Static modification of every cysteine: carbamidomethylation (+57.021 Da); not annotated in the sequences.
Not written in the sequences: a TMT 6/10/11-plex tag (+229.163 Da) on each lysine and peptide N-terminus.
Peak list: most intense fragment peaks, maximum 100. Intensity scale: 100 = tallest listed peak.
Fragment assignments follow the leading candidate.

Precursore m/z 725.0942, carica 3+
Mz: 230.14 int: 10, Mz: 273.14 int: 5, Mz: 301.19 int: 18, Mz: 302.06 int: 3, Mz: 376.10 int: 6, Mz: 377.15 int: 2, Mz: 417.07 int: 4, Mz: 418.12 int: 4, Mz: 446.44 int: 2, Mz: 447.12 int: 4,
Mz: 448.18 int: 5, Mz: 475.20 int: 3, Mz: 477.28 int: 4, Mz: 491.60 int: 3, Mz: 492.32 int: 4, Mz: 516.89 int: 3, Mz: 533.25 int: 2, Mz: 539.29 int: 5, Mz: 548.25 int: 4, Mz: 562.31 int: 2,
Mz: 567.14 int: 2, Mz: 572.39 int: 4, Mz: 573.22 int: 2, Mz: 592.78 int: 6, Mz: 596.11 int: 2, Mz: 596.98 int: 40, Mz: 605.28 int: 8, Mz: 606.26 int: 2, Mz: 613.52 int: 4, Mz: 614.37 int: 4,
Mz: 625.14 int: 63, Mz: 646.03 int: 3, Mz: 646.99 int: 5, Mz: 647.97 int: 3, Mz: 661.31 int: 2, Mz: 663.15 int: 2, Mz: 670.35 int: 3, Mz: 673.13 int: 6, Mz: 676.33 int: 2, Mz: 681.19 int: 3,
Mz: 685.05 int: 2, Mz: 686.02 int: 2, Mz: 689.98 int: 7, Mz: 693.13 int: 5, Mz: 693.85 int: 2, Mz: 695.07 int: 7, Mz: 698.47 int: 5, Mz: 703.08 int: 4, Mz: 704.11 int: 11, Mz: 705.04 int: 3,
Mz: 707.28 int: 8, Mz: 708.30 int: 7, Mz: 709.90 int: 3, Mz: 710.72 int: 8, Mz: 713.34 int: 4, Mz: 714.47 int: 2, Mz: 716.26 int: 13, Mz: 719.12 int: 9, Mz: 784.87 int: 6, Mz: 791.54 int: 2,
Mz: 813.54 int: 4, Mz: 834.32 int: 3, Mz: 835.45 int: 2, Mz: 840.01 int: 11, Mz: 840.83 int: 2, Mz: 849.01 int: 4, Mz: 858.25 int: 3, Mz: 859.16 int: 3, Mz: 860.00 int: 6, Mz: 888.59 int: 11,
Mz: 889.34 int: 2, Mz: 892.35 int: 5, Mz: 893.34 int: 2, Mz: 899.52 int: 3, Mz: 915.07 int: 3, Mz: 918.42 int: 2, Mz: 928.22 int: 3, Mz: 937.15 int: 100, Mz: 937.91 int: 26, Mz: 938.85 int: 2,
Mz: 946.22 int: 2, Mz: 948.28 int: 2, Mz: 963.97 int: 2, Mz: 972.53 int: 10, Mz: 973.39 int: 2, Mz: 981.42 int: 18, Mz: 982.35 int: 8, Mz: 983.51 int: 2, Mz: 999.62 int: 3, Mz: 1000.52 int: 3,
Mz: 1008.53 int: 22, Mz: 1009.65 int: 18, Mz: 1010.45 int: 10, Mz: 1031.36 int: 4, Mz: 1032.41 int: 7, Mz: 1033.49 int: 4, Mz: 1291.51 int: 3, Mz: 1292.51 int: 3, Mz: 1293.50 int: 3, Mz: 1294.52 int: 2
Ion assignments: 376.10 is y1 | 548.25 is y3 | 605.28 is y4 | 834.32 is y6 | 981.42 is y7 | 791.54 is y10^2 | 888.59 is y12^2 | 937.15 is y13^2 | 625.14 is y13^3 | 301.19 is b1 | 596.98 is b7^2 | 716.26 is y5-NH3 | 273.14 is a1 | 840.01 is y11^2 or b12-H2O^2 | 719.12 is p-H2O^3 | 377.15 is y1 iso1 | 606.26 is y4 iso1 | 835.45 is y6 iso1 | 982.35 is y7 iso1
Ranking:
#1 APPPKQDFTQGATK: 99%
PTMs: only the fixed ones
Calculated monoisotopic mass: 2172.2511 Da
Matched intensity: 47%
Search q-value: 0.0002
From protein: Pygopus homolog 1 (PYGO1, Q9Y3Y4)
Protein's organism: Homo sapiens
Neutral mass: 2172.261 Da

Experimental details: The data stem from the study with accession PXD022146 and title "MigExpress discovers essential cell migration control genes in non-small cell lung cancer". organism=Homo sapiens. Peptides were produced with trypsin as the protease. The peptide ions were fragmented by CID; the mass spectrometer was Orbitrap Fusion Lumos. Fragment m/z values are accurate only to about 0.5.